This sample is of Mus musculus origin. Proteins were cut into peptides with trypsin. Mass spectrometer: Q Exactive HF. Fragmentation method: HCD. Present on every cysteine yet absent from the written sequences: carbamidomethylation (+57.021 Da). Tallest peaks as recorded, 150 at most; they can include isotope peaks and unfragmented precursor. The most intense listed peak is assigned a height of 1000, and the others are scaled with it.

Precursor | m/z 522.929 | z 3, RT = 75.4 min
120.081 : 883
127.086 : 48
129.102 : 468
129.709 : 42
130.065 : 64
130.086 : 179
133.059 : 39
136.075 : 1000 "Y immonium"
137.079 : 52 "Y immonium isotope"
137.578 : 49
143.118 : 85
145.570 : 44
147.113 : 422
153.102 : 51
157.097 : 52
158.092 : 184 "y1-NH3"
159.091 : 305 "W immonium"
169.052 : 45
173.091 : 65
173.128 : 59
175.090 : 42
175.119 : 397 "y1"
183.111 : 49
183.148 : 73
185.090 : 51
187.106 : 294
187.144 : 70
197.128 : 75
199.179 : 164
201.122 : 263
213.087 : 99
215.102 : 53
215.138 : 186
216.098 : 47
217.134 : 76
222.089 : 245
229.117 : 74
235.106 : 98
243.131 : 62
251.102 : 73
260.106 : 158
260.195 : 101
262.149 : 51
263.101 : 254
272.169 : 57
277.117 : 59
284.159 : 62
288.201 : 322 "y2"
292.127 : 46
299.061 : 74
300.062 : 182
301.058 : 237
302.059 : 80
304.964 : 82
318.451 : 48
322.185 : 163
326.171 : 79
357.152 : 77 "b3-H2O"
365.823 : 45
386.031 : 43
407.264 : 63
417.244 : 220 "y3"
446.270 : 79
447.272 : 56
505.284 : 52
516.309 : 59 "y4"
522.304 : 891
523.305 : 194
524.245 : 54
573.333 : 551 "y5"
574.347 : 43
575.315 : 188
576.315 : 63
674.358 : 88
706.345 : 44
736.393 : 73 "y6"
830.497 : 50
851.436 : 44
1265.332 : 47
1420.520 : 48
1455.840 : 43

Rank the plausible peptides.
WSTLVEDYGVELR
Match probability: 0.99